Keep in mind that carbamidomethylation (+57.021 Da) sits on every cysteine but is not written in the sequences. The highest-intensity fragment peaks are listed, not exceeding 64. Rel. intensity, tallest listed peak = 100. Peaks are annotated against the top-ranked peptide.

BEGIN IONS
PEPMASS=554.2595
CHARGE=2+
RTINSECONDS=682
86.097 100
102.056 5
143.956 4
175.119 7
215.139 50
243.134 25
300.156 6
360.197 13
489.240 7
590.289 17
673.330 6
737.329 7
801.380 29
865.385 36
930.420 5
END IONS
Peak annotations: y1 +R at 175.119; y3 +GQ at 360.197; y4 +E at 489.240; y5 +T at 590.289; y6 +M(ox) at 737.329; y8 +GA at 865.385; b2 +IE at 243.134; b3 +G at 300.156; y6-CH4SO at 673.330; a2 at 215.139; immonium L/I at 86.097; immonium E at 102.056
Assignment: IEGAM(ox)TEGQR
Probability correct: 0.99
Modified residues: oxidation on M5 | Calculated monoisotopic mass: 1106.5026 Da | Mass error: +1.6 ppm | Share of listed intensity explained: 88% | Backbone bonds with an ion: 7 of 9 | Source protein: Orotate phosphoribosyltransferase (pyrE, A1BAI8) | Measured neutral mass: 1106.504 Da | Order taken from the database: I1-E2, G8-Q9

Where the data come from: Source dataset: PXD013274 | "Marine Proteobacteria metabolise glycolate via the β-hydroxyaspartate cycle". Taxonomy: Paracoccus denitrificans PD1222. Sample conditions: strain: PD1222; material: cells; time: mid-exponential phase; extract: SDS lysate, tryptic peptides (SP3). Enzymatic digestion was performed using trypsin. Measured on Q Exactive.